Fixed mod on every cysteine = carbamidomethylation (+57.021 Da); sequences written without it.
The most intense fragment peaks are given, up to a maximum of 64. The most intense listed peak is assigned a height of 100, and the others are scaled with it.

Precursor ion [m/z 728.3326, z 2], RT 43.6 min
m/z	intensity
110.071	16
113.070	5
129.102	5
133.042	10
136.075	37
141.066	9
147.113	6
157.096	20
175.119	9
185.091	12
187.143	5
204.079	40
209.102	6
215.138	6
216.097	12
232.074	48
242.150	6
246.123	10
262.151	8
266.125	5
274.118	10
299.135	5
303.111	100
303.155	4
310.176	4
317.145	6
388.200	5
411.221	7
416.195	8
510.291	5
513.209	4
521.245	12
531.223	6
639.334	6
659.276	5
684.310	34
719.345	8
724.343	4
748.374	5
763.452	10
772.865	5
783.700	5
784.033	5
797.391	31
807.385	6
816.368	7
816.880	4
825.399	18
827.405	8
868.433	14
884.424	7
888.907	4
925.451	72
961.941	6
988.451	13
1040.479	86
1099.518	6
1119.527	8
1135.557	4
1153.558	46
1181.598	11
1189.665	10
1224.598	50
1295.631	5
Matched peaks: 175.119: y1 +R; 262.151: y2 +S; 521.245: y4 +CV; 684.310: y5 +Y; 797.391: y6 +I; 868.433: y7 +A; 925.451: y8 +G; 1040.479: y9 +D; 1153.558: y10 +L; 1224.598: y11 +A; 1295.631: y12 +A; 232.074: b2 +CA; 303.111: b3 +A; 416.195: b4 +L; 531.223: b5 +D; 659.276: b7 +GA; 1135.557: y10-18; 513.209: b5-18; 133.042: a1; 204.079: a2; 388.200: a4; 242.150: int. GAI; 136.075: imm Y
Proposed peptide: CAALDGAIYCVSR
Chance of being right: 0.90
PTMs: only the fixed ones
Precursor error: -9.6 ppm
Intensity explained: 67%
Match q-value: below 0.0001
Observed mass: 1454.651 Da

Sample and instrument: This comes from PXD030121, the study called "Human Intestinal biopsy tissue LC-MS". Derived from Homo sapiens. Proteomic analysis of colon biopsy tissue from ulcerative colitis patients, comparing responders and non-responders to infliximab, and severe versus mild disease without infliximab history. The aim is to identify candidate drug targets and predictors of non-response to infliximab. The sample: material: colon biopsy tissue; clinical group: severe ulcerative colitis; treatment: none (no infliximab history). Proteins were cut into peptides with trypsin. The instrument was Orbitrap Exploris 480, and the fragmentation method was HCD.